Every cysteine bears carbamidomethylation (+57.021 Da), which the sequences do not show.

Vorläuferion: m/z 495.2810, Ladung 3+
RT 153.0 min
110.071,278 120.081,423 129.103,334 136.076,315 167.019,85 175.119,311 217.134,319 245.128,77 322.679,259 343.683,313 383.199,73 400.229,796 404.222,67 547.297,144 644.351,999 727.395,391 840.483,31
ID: LKAEGIDIPFPQR (good, 90%)
PTMs: none; Elemental formula: C68H110N18O19; Matched intensity: 73%; Bond coverage: 5 of 12; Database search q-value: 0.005; Protein: Small-conductance mechanosensitive channel (PP_1353, Q88N63); Species: Pseudomonas putida; Precursor neutral mass: 1482.821 Da; Residues the ladder does not order: L1-D7, P11-Q12
Peak annotations:
- y1 +R, 175.119
- y3 +PQ, 400.229
- y4 +F, 547.297
- y5 +P, 644.351
- y5²⁺, 322.679
- b7, 727.395
- b8 +I, 840.483
- y3-NH3, 383.199
- int. PF-CO, 217.134
- int. PF, 245.128
- imm F, 120.081

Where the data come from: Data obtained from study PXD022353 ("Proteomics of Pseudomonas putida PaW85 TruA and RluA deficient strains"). Sample organism: Pseudomonas putida KT2440. Conditions of this sample: strain: PaW85 (KT2440 isogenic); material: whole cells; genotype: wild type; medium: M9 glucose + casamino acids; time: mid-log phase. Digest: trypsin. Instrument: LTQ Orbitrap XL.